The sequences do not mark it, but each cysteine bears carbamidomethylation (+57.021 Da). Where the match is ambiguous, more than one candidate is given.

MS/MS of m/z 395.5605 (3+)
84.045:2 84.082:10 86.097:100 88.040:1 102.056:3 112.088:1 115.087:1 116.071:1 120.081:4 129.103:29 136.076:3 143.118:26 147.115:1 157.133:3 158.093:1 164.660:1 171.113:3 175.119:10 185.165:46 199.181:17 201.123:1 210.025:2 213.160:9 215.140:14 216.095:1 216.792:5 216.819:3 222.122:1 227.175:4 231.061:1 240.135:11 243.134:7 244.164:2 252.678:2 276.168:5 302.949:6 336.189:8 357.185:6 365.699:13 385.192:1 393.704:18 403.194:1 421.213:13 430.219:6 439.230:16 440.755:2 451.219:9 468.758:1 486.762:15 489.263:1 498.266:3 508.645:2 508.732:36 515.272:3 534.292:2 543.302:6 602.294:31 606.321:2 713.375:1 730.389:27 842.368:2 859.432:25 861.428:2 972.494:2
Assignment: VIIEKYYTR, 99%
Modifications: none
Elemental formula: C56H89N13O15
Intensity explained: 64%
Backbone bonds with an ion: 8 of 8
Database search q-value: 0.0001
From protein: Small ribosomal subunit protein eS17 (RPS17, P08708)
Position in protein: 15-23
Taxon: Homo sapiens
Order taken from the database: none
What each peak is: 175.119 (y1); 276.168 (y2); 439.230 (y3); 602.294 (y4); 730.389 (y5); 365.699 (y5++); 859.432 (y6); 430.219 (y6++); 486.762 (y7++); 543.302 (y8++); 213.160 (b2); 158.093 (y1-NH3); 357.185 (y5-NH3++); 185.165 (a2); 199.181 (internal II-CO); 215.140 (internal IE-CO); 227.175 (internal II); 243.134 (internal IE); 534.292 (internal IEKY); 84.045 (imm(E-H2O)); 84.082 (imm(K-NH3)); 86.097 (imm(L/I)); 102.056 (imm(E)); 112.088 (imm(R-NH3)); 136.076 (imm(Y))

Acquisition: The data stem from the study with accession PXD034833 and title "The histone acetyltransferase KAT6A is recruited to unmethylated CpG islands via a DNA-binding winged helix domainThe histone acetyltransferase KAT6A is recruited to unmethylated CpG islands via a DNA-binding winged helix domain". The sample originates from Homo sapiens. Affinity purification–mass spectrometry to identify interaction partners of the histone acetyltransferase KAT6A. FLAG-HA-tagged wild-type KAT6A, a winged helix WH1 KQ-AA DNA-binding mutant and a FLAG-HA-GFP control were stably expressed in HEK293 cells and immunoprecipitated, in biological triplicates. Sample details: strain: HEK293; material: cells; extract: FLAG immunoprecipitation. The peptides result from digestion with trypsin. The instrument in this experiment was Q Exactive HF; ions were fragmented by HCD.